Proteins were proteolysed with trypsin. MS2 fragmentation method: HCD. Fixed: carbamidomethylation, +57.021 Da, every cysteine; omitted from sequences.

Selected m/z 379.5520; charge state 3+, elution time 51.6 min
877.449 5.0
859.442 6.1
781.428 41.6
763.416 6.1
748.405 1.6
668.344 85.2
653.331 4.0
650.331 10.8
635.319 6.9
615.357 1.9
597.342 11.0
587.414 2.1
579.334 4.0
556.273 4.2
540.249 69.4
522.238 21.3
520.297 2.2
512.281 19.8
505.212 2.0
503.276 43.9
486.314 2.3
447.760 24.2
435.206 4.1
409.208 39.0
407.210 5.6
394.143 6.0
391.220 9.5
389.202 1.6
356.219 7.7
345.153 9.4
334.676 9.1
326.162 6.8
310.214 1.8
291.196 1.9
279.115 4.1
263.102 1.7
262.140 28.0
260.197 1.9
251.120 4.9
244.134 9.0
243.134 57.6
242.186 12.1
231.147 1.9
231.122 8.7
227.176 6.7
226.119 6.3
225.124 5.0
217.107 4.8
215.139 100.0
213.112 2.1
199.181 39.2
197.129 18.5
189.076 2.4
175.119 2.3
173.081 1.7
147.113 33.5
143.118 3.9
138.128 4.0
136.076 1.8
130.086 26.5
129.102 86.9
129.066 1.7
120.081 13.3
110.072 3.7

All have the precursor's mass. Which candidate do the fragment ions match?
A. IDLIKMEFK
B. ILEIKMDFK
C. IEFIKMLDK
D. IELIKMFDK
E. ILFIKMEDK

Option D. Totals of matched b and y ions: 2 for A, 10 for B, 5 for C, 12 for D and 5 for E.

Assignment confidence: 99%
Fragment annotation: 120.081 = imm(F); 129.102 = y1-H2O; 130.086 = y1-NH3; 147.113 = y1; 199.181 = int LI-CO; 215.139 = a2; 225.124 = b2-H2O; 227.176 = int LI; 242.186 = int IK; 243.134 = b2; 251.120 = int MF-CO; 262.140 = y2; 263.102 = int FD; 279.115 = int MF; 326.162 = y5-NH3++; 334.676 = y5++; 356.219 = b3; 391.220 = y6++; 394.143 = int MFD; 407.210 = int KMF; 409.208 = y3; 447.760 = y7++; 486.314 = int LIKM; 503.276 = y8-H2O++; 512.281 = y8++; 520.297 = int IKMF; 522.238 = y4-H2O; 540.249 = y4; 650.331 = y5-H2O; 668.344 = y5; 763.416 = y6-H2O; 781.428 = y6